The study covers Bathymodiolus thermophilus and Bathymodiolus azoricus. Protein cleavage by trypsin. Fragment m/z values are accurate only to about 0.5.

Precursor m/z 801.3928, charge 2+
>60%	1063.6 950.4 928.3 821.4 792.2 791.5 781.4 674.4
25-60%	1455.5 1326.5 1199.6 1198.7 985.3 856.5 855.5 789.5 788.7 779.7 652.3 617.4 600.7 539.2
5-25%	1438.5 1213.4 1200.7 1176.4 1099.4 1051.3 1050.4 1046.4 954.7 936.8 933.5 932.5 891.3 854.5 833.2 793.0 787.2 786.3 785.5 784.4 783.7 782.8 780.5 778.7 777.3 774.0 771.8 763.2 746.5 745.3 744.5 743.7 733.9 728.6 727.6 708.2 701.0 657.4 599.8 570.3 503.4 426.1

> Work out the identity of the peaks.
ion	m/z
y4	503.4
y5 +N	617.4
y6 +G	674.4
y7 +F	821.4
y8 +E	950.4
y9 +I	1063.6
y10 +I	1176.4
b3 +DFY	426.1
b4 +I	539.2
b5 +I	652.3
b6 +E	781.4
b7 +F	928.3
b8 +G	985.3
b9 +N	1099.4
b10 +N	1213.4
b11 +L	1326.5
b12 +E	1455.5
y6-NH3	657.4
y8-H2O	932.5
y9-NH3	1046.4
b6-H2O	763.2
b12-NH3	1438.5
precursor-H2O(2+)	792.2

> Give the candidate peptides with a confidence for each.
DFYIIEFGNNLEK, probability 99%

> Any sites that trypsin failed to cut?
The peptide contains none.